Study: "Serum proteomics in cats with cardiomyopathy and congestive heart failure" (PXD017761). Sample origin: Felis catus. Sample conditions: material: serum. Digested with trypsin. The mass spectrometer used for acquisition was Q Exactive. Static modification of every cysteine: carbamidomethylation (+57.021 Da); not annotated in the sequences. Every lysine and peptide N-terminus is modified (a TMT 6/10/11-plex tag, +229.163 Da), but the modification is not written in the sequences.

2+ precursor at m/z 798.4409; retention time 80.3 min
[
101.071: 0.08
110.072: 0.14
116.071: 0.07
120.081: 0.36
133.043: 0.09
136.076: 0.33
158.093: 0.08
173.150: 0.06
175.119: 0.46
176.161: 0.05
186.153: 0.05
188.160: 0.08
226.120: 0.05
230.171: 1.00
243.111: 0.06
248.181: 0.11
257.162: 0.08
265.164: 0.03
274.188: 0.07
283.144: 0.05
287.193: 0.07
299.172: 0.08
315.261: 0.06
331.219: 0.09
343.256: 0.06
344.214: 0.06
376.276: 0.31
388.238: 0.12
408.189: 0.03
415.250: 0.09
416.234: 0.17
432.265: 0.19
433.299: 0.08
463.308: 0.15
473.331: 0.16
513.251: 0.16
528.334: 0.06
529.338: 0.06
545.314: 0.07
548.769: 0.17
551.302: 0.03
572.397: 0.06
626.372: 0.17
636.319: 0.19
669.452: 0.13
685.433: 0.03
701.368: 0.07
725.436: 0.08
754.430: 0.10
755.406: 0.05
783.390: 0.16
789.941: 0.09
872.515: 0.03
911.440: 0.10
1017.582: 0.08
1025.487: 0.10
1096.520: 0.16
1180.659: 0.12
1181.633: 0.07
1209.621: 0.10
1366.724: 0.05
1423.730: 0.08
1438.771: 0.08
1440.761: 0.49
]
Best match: GEYGFQNALLVR 0.50 / GEYGFQNALIVR 0.50
The sequence fits with Ile and with Leu.
Explained peaks for the leading candidate:
ion	m/z
imm. Q	101.071
imm. F	120.081
imm. Y	136.076
y1-NH3	158.093
y1	175.119
cleaved tag	230.171
y2-NH3	257.162
y2	274.188
b1	287.193
internal-NAL	299.172
a2	388.238
b2	416.234
a3	551.302
b4	636.319
y6	685.433
b5	783.390
parent-NH3(2+)	789.941
b6	911.440
y9	1017.582
b7	1025.487
b8	1096.520
y10	1180.659
b9	1209.621